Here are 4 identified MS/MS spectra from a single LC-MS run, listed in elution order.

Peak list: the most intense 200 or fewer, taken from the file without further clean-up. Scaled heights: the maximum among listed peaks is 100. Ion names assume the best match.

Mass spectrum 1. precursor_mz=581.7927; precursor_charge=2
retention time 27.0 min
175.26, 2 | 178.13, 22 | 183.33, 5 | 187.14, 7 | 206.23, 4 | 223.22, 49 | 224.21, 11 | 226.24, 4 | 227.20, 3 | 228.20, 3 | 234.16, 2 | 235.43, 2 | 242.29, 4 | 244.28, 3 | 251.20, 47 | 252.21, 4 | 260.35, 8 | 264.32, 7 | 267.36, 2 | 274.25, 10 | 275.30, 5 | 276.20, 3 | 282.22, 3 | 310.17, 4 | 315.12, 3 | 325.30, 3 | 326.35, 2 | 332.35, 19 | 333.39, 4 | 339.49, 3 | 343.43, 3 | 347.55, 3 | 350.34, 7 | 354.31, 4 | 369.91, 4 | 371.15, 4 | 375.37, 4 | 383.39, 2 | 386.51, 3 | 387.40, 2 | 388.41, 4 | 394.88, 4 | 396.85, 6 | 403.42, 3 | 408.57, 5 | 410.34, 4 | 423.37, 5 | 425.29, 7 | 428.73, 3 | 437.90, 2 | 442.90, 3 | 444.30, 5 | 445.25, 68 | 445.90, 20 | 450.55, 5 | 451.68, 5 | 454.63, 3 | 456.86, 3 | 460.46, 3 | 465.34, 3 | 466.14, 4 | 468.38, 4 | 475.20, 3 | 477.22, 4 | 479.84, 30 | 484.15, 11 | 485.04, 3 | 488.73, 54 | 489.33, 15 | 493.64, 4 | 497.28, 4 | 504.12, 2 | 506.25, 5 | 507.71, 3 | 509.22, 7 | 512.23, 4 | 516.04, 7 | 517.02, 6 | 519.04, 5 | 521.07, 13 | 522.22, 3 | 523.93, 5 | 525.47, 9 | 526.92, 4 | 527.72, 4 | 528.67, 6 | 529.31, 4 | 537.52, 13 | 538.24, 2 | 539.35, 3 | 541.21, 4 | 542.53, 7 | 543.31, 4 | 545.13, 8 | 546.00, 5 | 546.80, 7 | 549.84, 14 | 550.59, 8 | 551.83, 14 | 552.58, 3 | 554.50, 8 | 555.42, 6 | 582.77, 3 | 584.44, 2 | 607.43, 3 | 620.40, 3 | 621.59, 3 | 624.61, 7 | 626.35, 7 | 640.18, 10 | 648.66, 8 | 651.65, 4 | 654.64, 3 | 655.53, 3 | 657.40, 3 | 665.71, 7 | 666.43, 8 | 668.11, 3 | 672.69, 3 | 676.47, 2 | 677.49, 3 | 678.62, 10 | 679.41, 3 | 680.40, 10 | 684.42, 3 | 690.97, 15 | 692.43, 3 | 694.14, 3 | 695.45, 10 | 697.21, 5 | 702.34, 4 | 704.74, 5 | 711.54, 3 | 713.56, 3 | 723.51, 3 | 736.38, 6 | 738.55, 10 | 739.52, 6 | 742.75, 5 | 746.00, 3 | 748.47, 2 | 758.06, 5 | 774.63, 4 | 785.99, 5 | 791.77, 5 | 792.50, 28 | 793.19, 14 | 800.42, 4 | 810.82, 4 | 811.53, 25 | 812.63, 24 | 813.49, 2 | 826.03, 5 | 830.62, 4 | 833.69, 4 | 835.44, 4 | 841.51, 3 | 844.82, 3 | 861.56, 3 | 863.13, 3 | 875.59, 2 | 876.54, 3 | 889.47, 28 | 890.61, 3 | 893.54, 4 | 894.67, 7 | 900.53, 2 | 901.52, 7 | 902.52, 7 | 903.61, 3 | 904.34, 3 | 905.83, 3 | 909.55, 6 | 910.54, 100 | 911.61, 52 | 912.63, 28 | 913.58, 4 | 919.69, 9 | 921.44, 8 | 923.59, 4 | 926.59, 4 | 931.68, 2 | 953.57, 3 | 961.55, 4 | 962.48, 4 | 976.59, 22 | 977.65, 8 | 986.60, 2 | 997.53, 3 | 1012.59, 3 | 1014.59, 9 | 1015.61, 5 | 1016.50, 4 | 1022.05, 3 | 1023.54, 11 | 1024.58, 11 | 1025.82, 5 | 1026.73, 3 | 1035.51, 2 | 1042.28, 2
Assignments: y8(2+) 445.25 | y9(2+) 488.73 | y7 792.50 | y8 889.47 | y9 976.59 | y4 537.52 | b3 274.25 | y6 695.45 | y9 iso1 977.65 | y2 260.35 | b7 626.35 | y3 423.37 | b5 468.38 | b6 539.35 | y8 iso1 890.61
Putative peptide: SVSPPASNM(+31.99)LK [high]

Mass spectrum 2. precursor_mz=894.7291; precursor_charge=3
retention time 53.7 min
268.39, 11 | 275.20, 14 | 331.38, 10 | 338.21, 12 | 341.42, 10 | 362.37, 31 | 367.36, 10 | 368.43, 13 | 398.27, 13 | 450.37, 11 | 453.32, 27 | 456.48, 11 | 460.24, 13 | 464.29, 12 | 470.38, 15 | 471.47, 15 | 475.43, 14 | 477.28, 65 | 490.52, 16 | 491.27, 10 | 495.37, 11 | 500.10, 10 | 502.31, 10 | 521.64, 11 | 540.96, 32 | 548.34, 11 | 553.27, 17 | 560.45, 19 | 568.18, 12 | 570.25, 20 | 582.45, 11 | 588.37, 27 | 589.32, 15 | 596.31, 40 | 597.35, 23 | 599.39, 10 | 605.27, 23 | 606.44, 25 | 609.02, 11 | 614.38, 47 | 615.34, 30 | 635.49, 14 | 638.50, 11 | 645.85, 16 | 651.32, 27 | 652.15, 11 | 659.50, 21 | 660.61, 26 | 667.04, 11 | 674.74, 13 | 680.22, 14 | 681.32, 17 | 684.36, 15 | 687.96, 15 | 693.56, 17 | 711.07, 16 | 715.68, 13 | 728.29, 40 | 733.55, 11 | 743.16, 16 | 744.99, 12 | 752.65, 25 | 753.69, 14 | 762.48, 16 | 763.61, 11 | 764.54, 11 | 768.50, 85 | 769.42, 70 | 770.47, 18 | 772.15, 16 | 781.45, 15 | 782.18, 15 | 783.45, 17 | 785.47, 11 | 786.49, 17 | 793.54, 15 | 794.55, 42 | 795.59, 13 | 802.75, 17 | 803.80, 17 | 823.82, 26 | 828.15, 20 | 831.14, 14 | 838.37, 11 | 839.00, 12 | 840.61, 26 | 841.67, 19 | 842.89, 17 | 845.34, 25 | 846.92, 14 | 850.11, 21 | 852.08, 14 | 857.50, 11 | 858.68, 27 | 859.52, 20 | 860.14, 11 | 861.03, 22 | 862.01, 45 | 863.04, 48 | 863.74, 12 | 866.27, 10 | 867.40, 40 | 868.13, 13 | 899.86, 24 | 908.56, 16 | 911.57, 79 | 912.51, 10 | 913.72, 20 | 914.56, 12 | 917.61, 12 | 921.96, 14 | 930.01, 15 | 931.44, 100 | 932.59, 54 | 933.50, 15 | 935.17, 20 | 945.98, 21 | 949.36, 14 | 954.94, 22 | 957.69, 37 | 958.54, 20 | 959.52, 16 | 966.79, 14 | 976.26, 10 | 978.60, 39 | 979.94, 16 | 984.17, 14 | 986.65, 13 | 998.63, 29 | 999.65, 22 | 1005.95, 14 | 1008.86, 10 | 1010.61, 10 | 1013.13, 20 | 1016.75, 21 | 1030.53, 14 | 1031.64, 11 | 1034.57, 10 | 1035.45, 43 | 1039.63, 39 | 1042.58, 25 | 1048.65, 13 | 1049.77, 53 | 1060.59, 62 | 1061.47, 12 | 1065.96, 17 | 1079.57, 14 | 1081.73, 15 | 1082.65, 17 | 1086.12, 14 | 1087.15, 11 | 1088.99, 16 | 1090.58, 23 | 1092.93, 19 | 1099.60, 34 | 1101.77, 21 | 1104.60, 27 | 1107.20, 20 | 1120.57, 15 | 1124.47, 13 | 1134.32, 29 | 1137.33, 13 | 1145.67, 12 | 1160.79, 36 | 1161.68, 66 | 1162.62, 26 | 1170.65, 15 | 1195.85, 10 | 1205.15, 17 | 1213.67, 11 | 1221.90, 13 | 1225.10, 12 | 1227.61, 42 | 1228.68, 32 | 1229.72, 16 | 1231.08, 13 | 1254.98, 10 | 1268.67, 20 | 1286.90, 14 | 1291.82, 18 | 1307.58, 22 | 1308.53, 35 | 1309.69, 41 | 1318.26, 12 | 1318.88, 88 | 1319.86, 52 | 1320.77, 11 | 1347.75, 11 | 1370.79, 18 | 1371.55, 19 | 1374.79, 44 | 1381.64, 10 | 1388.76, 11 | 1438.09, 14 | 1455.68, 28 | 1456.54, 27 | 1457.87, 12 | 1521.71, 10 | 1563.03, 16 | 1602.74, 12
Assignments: y7 931.44 | y6 768.50 | b8 911.57 | y9 1161.68 | y4 477.28 | y8 1060.59 | y7 iso1 932.59 | b5 or b11(2+) 614.38 | b12 1374.79 | b11 1227.61 | y11(2+) 728.29 | b17(2+) 1039.63 | y10 1308.53 | b10 or y18(2+) 1099.60 | b11 iso1 1228.68 | y3 362.37 | b9 998.63 | y11 1455.68 | y5-NH3 588.37 | y11 iso1 1456.54 | b7 840.61 | y9 iso1 1162.62 | y8-H2O 1042.58 | b9 iso1 999.65 | b12(2+) 687.96 | y2 275.20 | b3 398.27 | y16(2+) 986.65 | y8 iso1 1061.47 | b8 iso1 912.51 | b13 1521.71
Putative peptide: FHLSEPEASTQFM(+15.99)TQ(+0.98)YYQDSQK [high] / FHLSEPEASTQFM(+15.99)TQYYQ(+0.98)DSQK [very low]
These differ only in where the modification sits.

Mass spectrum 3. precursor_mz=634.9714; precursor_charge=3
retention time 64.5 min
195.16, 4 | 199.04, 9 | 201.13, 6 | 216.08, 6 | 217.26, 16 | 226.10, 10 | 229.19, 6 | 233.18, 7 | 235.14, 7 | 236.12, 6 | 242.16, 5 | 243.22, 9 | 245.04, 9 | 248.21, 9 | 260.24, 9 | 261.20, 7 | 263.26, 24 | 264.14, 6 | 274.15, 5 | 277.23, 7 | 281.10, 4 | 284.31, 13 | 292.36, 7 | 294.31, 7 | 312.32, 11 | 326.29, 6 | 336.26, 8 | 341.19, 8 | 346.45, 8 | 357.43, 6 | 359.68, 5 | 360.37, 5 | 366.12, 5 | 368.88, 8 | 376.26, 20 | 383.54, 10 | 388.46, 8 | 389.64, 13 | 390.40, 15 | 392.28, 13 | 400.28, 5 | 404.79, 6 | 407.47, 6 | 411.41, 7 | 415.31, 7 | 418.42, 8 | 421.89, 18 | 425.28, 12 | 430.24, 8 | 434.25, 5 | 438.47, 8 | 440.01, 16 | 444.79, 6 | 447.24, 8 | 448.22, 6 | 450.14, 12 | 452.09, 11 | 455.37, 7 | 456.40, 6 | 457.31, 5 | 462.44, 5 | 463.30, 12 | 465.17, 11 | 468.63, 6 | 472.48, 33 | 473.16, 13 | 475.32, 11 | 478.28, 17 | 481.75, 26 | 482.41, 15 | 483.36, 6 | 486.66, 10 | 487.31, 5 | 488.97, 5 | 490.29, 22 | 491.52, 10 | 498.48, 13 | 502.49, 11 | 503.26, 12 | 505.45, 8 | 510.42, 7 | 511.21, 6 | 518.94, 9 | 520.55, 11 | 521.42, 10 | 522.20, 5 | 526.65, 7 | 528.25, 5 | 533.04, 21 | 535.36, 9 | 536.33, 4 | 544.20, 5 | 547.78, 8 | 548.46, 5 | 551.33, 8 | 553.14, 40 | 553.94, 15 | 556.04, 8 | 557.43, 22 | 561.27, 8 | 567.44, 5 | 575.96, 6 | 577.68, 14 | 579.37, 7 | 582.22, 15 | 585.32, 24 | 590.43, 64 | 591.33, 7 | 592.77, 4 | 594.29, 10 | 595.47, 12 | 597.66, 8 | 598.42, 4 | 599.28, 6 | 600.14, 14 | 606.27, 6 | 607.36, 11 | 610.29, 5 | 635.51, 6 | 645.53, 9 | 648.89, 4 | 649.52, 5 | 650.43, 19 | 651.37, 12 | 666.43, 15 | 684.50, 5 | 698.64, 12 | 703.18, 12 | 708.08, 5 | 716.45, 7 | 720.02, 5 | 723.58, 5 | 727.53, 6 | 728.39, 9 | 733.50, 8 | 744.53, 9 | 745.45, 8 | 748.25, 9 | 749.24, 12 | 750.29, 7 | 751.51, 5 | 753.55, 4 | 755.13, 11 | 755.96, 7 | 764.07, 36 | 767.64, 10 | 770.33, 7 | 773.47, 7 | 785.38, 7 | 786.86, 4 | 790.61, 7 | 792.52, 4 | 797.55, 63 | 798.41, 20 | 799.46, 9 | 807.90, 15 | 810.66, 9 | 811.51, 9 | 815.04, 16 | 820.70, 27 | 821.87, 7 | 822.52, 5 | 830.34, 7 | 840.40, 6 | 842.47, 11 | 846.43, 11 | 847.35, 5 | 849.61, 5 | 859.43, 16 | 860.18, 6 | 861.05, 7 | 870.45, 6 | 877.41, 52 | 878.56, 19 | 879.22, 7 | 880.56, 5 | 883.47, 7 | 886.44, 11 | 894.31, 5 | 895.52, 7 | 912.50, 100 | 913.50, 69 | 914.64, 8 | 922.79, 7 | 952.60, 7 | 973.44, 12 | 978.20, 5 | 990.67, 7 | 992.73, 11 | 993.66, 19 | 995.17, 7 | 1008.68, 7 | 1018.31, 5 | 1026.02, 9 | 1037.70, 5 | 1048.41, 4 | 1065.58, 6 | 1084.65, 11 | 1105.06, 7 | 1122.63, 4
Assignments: y7 912.50 | y7 iso1 913.50 | a5 590.43 | y6 797.55 | b8 877.41 | b10(2+) 553.14 | y13(2+) 764.07 | y14(2+) 820.70 | b4 490.29 | y6 iso1 798.41 | b3 376.26 | y5 650.43 | b8-H2O 859.43 | y2 260.24 | y2-NH3 243.22 | b6 733.50 | a2 235.14
Putative peptide: M(+15.99)DLNKDGSIDFNEFLK via the M+1 peak [very high]

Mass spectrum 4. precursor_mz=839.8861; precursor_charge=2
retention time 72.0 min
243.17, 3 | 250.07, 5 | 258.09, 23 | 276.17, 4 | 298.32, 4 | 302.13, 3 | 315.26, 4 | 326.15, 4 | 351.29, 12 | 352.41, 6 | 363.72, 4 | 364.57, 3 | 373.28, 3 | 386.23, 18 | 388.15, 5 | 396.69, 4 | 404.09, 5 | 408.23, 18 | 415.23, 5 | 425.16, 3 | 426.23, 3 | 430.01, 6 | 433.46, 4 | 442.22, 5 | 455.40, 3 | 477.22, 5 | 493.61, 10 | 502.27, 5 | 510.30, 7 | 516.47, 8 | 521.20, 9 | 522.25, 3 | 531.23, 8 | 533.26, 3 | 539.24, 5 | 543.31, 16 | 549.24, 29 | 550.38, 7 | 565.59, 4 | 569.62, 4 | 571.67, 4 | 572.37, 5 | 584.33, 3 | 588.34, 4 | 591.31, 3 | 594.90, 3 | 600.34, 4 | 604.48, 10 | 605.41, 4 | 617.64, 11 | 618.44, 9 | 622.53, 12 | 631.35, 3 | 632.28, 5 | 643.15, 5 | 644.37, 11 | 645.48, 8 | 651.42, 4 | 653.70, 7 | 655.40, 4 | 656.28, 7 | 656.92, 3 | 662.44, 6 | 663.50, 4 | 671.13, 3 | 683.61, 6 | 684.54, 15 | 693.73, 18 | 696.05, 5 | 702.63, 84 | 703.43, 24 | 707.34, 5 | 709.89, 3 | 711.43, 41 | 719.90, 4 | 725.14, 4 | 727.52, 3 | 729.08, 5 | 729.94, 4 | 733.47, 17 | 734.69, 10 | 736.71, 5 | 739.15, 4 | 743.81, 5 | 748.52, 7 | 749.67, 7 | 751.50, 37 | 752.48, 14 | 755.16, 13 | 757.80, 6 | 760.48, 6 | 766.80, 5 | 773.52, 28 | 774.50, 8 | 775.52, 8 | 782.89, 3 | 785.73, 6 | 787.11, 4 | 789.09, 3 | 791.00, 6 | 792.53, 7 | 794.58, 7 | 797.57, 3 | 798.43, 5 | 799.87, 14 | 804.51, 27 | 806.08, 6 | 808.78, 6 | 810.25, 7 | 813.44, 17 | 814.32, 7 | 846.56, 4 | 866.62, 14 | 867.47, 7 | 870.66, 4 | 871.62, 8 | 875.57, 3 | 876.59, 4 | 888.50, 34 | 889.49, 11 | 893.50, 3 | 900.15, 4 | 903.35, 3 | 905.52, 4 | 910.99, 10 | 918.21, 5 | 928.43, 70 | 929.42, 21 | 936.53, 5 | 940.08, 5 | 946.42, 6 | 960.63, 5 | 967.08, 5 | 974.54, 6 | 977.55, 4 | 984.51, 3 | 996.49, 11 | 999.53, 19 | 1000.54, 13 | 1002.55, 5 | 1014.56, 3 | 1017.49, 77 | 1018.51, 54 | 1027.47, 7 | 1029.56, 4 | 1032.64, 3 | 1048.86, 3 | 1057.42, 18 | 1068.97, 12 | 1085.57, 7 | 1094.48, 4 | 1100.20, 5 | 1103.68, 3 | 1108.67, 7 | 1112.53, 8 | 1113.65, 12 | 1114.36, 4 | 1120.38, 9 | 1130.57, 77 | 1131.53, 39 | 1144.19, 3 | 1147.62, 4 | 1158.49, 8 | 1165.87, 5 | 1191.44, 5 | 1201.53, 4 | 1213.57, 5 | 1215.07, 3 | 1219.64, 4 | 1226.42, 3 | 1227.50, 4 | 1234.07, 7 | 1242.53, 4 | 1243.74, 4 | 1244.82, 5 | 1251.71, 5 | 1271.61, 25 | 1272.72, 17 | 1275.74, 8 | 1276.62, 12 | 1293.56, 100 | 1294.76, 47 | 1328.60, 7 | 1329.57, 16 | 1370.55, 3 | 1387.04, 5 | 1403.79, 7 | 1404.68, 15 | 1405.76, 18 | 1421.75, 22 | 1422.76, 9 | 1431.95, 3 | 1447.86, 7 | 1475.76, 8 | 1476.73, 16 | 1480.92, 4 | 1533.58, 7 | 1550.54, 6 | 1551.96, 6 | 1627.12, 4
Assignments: y11 1293.56 | y9 1017.49 | y10 1130.57 | b7 928.43 | y9 iso1 1018.51 | y11 iso1 1294.76 | y12(2+) 711.43 | y10 iso1 1131.53 | y7 751.50 | b4 549.24 | y13(2+) 804.51 | b10 1271.61 | b2 258.09 | y12 1421.75 | b7 iso1 929.42 | b3 386.23 | b8 1057.42 | y4 408.23 | b10 iso1 1272.72 | y7-H2O 733.47 | b6 813.44 | y12-NH3 1404.68 | y7 iso1 752.48 | y6 622.53 | y11-NH3 1276.62 | y3 351.29 | b5-H2O 644.37 | y12 iso1 1422.76 | y5 or a4 521.20 | b12 1475.76 | y10-H2O 1112.53 | b9 1158.49 | b4-H2O 531.23 | b6 iso1 814.32 | b11 1328.60 | b4 iso1 550.38 | b5 662.44 | b5 iso1 663.50
Putative peptide: AWQYLEDETLGFGK, carrying a sodium ion in place of a proton (+21.982 Da) at an undetermined site [high]

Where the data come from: The sample was sourced from Sus scrofa domesticus. The study characterises the proteomes of boar epididymal spermatozoa, ejaculated spermatozoa and seminal plasma to identify seminal plasma proteins bound to ejaculated sperm. Pooled samples from several boars were separated by SDS-PAGE into 20 gel bands each, and each band was analysed by nanoLC-MS/MS, in technical triplicate for the sperm samples. SDS protein extraction, SDS-PAGE (4-20%) cut into 20 bands, in-gel digestion, C18 zip-tip cleanup; nanoLC (PepMap C18 50 cm, 90 min gradient) on LTQ Orbitrap Velos, positive DDA top-20 CID. The sample: strain: Pietrain; material: epididymal spermatozoa; health: mature fertile; fraction: gel band 14; extract: SDS extraction, SDS-PAGE in-gel tryptic digest. Proteins were digested with trypsin. Mass spectrometer: LTQ Orbitrap Velos. Fragmentation method: CID. Fragment masses are of low resolution, good to about 0.5 m/z.